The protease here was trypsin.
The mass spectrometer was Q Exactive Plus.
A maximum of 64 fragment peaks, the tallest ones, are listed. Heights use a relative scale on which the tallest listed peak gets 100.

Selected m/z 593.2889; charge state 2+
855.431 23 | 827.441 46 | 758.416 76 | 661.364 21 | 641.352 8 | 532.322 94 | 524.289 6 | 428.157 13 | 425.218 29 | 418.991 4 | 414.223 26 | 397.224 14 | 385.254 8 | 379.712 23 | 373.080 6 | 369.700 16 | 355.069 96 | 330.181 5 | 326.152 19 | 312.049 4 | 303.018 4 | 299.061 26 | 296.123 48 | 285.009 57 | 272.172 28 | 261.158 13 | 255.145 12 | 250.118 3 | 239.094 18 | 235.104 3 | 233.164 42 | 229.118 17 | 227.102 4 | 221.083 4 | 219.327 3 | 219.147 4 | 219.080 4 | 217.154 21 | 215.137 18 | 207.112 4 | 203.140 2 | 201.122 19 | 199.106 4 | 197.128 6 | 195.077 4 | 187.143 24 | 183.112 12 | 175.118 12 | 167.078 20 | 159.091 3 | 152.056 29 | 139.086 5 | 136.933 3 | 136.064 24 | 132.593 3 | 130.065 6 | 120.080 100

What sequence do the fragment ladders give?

The 2+ precursor ion, m/z 593.2889, has neutral mass 1184.563 Da.

In the y series, reading runs from the C-terminus and begins at water plus a proton (19.018):
y1 175.118: +156.100 = R
y2 272.172: +97.054 = P
y3 385.254: +113.082 = L/I
y4 532.322: +147.068 = F
y5 661.364: +129.042 = E
y6 758.416: +97.052 = P
Interval from the last y ion to the full peptide (MH+): 427.15 = an unassigned stretch

b series read N-terminus first; origin at a proton (1.007):
b2 261.158: +260.151 = a mass that would fit F + L/I
b3 428.157: +166.999 = S(+79.97)

These steps get as far as [260.151]S(ph)PEFLPR, leaving the gaps open. L stands for leucine or isoleucine, which have the same mass.

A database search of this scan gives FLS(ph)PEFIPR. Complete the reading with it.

Gap 260.151 -> FL (260.152)
Peptide mass: 1184.563 Da (calculated).

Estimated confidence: almost certain, 99%
Annotation: 120.080 = Imm-F; 175.118 = y1; 199.106 = int(PE-CO); 227.102 = int(PE); 233.164 = a2; 255.145 = y2-NH3; 261.158 = b2; 272.172 = y2; 330.181 = b3-H3PO4; 379.712 = y6++; 385.254 = y3; 414.223 = y7-H3PO4++; 428.157 = b3; 532.322 = y4; 661.364 = y5; 758.416 = y6; 827.441 = y7-H3PO4